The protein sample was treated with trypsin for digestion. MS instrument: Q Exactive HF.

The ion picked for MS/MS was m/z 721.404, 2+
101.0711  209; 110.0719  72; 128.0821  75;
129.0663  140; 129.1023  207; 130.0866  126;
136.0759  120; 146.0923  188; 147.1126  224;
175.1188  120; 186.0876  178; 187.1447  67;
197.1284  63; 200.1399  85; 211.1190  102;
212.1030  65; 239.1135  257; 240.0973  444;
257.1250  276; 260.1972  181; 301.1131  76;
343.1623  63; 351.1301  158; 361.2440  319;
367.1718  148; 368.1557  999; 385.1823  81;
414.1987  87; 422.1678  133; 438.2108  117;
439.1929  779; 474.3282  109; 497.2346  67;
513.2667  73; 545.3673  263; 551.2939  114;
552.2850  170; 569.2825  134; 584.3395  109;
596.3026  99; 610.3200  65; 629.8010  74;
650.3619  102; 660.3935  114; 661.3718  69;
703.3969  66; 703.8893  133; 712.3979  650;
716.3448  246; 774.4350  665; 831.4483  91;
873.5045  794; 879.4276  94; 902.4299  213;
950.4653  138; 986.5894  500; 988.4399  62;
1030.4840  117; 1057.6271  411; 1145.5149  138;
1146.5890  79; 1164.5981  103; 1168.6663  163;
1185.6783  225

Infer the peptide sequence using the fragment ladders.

Charge 2+ and m/z 721.404 put the neutral mass of the precursor at 1440.793 Da.

Start at 19.018 (water plus a proton) and follow the y series from the C-terminus:
y1 147.1126: +128.0948 = K
y2 260.1972: +113.0846 = L/I
y3 361.2440: +101.0468 = T
y4 474.3282: +113.0842 = L/I
y5 545.3673: +71.0391 = A
y6 660.3935: +115.0262 = D
y7 774.4350: +114.0415 = N
y8 873.5045: +99.0695 = V
y9 986.5894: +113.0849 = L/I
y10 1057.6271: +71.0377 = A
y11 1185.6783: +128.0512 = Q
Remaining mass between the last y ion and MH+: 256.12 = tentatively Q + Q

b series (read from the N-terminus; start 1.007, a proton):
b2 257.1250: +256.1177 = tentatively Q + Q
b3 385.1823: +128.0573 = Q

So far the sequence reads [256.1177]QALVNDALTLK, with masses in place of the unread parts. Any L could be I.

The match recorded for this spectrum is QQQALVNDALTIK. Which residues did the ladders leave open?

QQ weighs 256.117, for the gap of 256.1177.
Total: 1440.794 Da calculated, 1440.793 Da from the precursor.

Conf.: almost certain
Annotated peaks: y1 at 147.11 | y2 at 260.20 | y3 at 361.24 | y4 at 474.33 | y5 at 545.37 | y6 at 660.39 | y7 at 774.44 | y8 at 873.50 | y9 at 986.59 | y10 at 1057.63 | y11 at 1185.68 | b2 at 257.13 | b3 at 385.18 | y1-H2O at 129.10 | y1-NH3 at 130.09 | y11-NH3 at 1168.67 | y11-H2O++ at 584.34 | b2-H2O at 239.11 | b2-NH3 at 240.10 | b3-H2O at 367.17 | b3-NH3 at 368.16 | b4-H2O at 438.21 | b4-NH3 at 439.19 | b5-H2O at 551.29 | b6-H2O at 650.36 | b8-H2O at 879.43 | b9-H2O at 950.47 | b11-H2O at 1164.60 | a1 at 101.07 | prec-H2O++ at 712.40 | int(NDA) at 301.11 | int(NDAL) at 414.20